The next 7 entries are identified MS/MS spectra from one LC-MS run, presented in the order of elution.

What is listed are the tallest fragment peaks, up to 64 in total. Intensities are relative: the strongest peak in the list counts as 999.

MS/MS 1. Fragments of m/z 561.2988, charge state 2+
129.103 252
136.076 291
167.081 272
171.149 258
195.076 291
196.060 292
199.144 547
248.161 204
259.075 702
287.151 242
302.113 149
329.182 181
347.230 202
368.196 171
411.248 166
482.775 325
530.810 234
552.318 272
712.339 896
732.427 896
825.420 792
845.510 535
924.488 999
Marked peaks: 248.161 = y(2), 347.230 = y(3), 732.427 = y(7), 845.510 = y(8), 129.103 = y(1)-H2O, 259.075 = b(2)-H2O, 329.182 = int(NTL)
Peptide: EM(+15.99)LGNTLVTK - good
Molecular formula: C47H84N12O17S
Precursor neutral mass: 1120.583 Da
Probably co-isolated: VVVLGEDVHR, 2+, precursor 561.82. Ions: 199.144 = b(2), 411.248 = y(3), 712.339 = y(6), 825.420 = y(7), 924.488 = y(8)

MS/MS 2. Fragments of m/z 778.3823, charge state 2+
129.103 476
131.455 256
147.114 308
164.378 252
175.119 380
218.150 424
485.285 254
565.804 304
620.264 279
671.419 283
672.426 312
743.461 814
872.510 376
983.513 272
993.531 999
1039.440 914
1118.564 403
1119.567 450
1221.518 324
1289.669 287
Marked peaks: 147.114 = y(1), 218.150 = y(2), 993.531 = y(10), 565.804 = y(11)++, 1039.440 = b(9), 620.264 = b(11)++, 129.103 = y(1)-H2O, 1221.518 = b(11)-H2O
Peptide: YFDHGFSGQVTVAK - good
Molecular formula: C72H102N18O21
Precursor neutral mass: 1554.750 Da

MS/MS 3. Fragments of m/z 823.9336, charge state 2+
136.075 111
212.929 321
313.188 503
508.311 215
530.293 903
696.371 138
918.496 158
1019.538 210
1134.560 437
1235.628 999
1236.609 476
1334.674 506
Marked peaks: 918.496 = y(8), 1019.538 = y(9), 1134.560 = y(10), 1235.628 = y(11), 1334.674 = y(12), 313.188 = b(3)
Peptide: IAQVTDTTAVTLEER - good
Molecular formula: C69H119N19O27
Precursor neutral mass: 1645.853 Da

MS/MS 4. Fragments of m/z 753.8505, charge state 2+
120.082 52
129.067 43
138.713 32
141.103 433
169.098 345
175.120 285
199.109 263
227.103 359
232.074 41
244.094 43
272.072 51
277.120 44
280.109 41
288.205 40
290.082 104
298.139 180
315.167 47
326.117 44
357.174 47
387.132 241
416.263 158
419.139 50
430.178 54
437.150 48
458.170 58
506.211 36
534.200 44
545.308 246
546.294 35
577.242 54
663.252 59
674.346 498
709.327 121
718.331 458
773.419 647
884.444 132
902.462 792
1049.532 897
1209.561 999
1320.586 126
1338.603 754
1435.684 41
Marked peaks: 175.120 = y(1), 288.205 = y(2), 416.263 = y(3), 545.308 = y(4), 674.346 = y(5), 773.419 = y(6), 902.462 = y(7), 1049.532 = y(8), 1209.561 = y(9), 1338.603 = y(10), 718.331 = y(11)++, 169.098 = b(2), 298.139 = b(3), 458.170 = b(4), 884.444 = y(7)-H2O, 1320.586 = y(10)-H2O, 709.327 = y(11)-H2O++, 141.103 = a(2), 430.178 = a(4), 199.109 = int(PE-CO), 227.103 = int(PE), 272.072 = int(EC(+57.02)-H2O), 277.120 = int(FE), 290.082 = int(EC(+57.02)), 387.132 = int(PEC(+57.02)), 419.139 = int(EC(+57.02)F-H2O), 437.150 = int(EC(+57.02)F), 534.200 = int(PEC(+57.02)F), 663.252 = int(PEC(+57.02)FE), 120.082 = Imm-F
Peptide: APEC(+57.02)FEVEEQLR - firm
Molecular formula: C64H99N17O23S
Precursor neutral mass: 1505.686 Da

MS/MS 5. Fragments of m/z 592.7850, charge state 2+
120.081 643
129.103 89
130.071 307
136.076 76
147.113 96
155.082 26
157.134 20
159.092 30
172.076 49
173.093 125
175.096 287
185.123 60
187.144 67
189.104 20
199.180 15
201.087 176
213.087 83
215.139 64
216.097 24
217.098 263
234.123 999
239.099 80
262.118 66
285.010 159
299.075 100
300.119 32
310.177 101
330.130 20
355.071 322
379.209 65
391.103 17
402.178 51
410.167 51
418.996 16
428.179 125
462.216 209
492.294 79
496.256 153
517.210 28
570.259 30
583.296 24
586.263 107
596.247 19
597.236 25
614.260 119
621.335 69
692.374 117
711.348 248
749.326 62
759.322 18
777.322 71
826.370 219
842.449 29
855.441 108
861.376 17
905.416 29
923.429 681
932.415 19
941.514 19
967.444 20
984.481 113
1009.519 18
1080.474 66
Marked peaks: 379.209 = y(3), 492.294 = y(4), 621.335 = y(5), 692.374 = y(6), 855.441 = y(7), 984.481 = y(8), 201.087 = b(2), 330.130 = b(3), 173.093 = a(2), 120.081 = Imm-F, 136.076 = Imm-Y
Peptide: AEEYAELGFR - firm
Molecular formula: C53H77N13O18
Precursor neutral mass: 1183.555 Da

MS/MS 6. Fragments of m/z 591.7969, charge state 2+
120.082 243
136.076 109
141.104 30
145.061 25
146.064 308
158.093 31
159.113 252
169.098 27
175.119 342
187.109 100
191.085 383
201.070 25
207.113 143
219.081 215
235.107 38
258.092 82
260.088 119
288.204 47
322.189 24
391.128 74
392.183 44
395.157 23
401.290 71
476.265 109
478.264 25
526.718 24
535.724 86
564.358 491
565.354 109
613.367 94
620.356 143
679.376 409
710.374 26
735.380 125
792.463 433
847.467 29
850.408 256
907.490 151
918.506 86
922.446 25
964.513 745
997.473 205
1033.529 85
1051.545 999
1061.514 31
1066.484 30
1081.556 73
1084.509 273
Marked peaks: 175.119 = y(1), 288.204 = y(2), 401.290 = y(3), 564.358 = y(4), 679.376 = y(5), 792.463 = y(6), 907.490 = y(7), 964.513 = y(8), 1051.545 = y(9), 219.081 = b(2), 391.128 = b(4), 158.093 = y(1)-NH3, 1033.529 = y(9)-H2O, 201.070 = b(2)-H2O, 258.092 = b(3)-H2O, 191.085 = a(2), 145.061 = int(SG), 260.088 = int(SGD), 392.183 = int(IDY), 136.076 = Imm-Y
Peptide: MSGDIDYLLR - firm
Molecular formula: C51H83N13O17S
Precursor neutral mass: 1181.579 Da

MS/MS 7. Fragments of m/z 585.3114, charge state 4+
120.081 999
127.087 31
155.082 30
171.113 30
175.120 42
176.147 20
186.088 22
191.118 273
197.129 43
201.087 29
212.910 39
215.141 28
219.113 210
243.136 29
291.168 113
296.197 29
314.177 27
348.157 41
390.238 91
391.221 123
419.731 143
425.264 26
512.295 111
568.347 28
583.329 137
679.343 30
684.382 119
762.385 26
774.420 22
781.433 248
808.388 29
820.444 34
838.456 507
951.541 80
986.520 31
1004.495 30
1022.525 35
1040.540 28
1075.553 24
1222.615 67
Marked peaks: 175.120 = y(1), 425.264 = y(3), 512.295 = y(4), 583.329 = y(5), 684.382 = y(6), 781.433 = y(7), 391.221 = y(7)++, 838.456 = y(8), 419.731 = y(8)++, 951.541 = y(9), 219.113 = b(2), 348.157 = b(3), 820.444 = y(8)-H2O, 1222.615 = b(11)-H2O, 191.118 = a(2), 127.087 = int(GP-CO), 155.082 = int(GP), 171.113 = int(IG), 197.129 = int(IT-H2O), 201.087 = int(AE), 215.141 = int(IT), 243.136 = int(EI), 120.081 = Imm-F
Peptide: FAEILEAHDITFIGPTASHIR - firm
Molecular formula: C107H164N28O31
Precursor neutral mass: 2337.216 Da

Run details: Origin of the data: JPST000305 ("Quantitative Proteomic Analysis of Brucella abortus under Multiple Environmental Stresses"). Source species: Brucella abortus. Peptides were produced with trypsin as the protease. The mass spectrometer was Q Exactive.